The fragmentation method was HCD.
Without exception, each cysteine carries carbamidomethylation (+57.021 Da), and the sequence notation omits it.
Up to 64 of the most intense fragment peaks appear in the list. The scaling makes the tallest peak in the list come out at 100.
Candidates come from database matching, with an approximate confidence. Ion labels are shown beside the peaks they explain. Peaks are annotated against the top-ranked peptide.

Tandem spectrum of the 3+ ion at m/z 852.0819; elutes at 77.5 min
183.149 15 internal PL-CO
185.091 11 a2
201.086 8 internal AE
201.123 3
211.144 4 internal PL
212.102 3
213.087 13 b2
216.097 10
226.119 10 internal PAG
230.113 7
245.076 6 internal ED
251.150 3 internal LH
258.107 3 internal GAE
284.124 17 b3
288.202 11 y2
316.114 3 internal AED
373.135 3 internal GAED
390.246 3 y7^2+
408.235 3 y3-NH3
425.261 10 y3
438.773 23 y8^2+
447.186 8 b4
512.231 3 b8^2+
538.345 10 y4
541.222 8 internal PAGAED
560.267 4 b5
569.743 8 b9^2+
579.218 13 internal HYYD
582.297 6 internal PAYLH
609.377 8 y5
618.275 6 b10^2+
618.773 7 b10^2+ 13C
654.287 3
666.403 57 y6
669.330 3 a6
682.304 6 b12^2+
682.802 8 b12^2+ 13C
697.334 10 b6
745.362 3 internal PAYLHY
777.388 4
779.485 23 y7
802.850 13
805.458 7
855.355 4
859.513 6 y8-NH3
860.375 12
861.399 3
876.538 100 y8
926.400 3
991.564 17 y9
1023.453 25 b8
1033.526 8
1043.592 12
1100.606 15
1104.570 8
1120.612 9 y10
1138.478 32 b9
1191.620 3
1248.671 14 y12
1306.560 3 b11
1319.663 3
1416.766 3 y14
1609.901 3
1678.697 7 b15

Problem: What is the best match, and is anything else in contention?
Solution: DPAYLHYYDPAGAEDPLGAIHLR
P(correct): 0.99
Lower-ranked matches: none close

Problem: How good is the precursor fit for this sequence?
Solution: Calculation gives m/z 852.0836, hence an error of -1.9 ppm.

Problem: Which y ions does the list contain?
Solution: y2, y3, y4, y5, y6, y7, y8, y9, y10, y12 and y14.